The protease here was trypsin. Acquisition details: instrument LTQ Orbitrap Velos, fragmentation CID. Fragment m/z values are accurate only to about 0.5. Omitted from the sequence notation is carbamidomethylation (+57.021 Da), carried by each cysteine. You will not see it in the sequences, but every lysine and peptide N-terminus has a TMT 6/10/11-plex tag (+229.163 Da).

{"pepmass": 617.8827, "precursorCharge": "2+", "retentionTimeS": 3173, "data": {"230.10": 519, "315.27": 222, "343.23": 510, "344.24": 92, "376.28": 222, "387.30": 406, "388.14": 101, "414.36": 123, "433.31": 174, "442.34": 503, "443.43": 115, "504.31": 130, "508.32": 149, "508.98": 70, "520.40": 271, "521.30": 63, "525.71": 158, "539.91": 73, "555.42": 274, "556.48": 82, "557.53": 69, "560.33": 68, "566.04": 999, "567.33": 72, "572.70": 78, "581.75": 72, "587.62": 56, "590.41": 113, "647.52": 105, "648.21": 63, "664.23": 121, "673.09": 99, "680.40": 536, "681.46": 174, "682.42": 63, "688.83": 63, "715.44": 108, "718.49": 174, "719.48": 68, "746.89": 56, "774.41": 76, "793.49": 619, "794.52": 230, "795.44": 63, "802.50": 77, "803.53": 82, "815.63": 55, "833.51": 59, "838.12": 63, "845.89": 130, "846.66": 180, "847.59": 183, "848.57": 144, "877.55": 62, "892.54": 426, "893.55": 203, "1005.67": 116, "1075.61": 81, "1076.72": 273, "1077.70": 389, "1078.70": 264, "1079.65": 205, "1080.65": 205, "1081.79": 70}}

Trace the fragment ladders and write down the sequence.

The 2+ precursor ion, m/z 617.8827, has neutral mass 1233.751 Da.

y-ion ladder, read starting at the C-terminus, from H2O plus a proton (19.018):
y1 376.28: +357.26 = K(+229.16)
y2 433.31: +57.03 = G
y3 520.40: +87.09 = S
y4 680.40: +160.00 = C(+57.02)
y5 793.49: +113.09 = L/I
y6 892.54: +99.05 = V
Last y ion to whole peptide (MH+): 342.22 = L/I with the terminal +229.16

b-ion series, N-terminus onward, starting at 1.007 (a proton):
b1 343.23: +342.22 = L/I with the terminal +229.16
b2 442.34: +99.11 = V
b3 555.42: +113.08 = L/I
b4 715.44: +160.02 = C(+57.02)
b5 802.50: +87.06 = S
Subtract the last b ion from the whole peptide (MH+, less water): 414.25 = a gap that fits G + K(+229.16) (order open)

So the match is LVLCSGK, and its mass works out to 1233.752 Da. The masses do not tell L from I, so that choice is not read from the ladders.

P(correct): 99%
Ion assignments:
- 315.27: a1
- 343.23: b1
- 376.28: y1
- 414.36: a2
- 433.31: y2
- 442.34: b2
- 443.43: b2 M+1
- 520.40: y3
- 521.30: y3 M+1
- 555.42: b3
- 556.48: b3 M+1
- 680.40: y4
- 681.46: y4 M+1
- 715.44: b4
- 774.41: a5
- 793.49: y5
- 794.52: y5 M+1
- 802.50: b5
- 892.54: y6
- 893.55: y6 M+1